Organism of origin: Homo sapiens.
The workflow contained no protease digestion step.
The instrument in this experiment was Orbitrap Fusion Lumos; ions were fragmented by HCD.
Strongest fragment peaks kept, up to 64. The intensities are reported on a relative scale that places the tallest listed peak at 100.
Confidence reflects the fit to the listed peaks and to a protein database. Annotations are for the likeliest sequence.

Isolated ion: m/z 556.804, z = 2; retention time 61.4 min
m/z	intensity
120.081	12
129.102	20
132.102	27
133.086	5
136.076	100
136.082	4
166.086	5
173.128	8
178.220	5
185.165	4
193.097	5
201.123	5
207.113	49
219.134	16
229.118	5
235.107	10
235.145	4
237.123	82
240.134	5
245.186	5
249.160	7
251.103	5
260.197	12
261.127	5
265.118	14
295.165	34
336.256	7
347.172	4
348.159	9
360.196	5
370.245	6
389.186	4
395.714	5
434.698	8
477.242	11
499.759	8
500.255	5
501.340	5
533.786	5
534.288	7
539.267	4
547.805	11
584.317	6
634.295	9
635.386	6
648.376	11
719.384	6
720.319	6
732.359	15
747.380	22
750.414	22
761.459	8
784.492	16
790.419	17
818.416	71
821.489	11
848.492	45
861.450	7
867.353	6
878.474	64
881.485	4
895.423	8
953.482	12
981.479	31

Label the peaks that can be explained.
| m/z | ion |
|---|---|
| 132.102 | y1 +I |
| 260.197 | y2 +K |
| 501.340 | y4 +IQ |
| 648.376 | y5 +M[+15.9949] |
| 761.459 | y6 +I |
| 848.492 | y7 +S |
| 265.118 | b2 +TY |
| 370.245 | y3-H2O |
| 784.492 | y7-CH4SO |
| 237.123 | a2 |
| 547.805 | prec-H2O++ |
| 348.159 | int(SIM[+15.9949]) |
| 389.186 | int(M[+15.9949]IQ) |
| 136.076 | imm(Y) |

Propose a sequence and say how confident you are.
TYSIM[+15.9949]IQKI (99%)
Another precursor seems to contribute: AYQDRLAYL, 2+, precursor 556.79. Ions: b2 235.107, y2 295.165, b5 634.295, y5 635.386, b6 747.380, y6 750.414, b7 818.416, y7 878.474, b8 981.479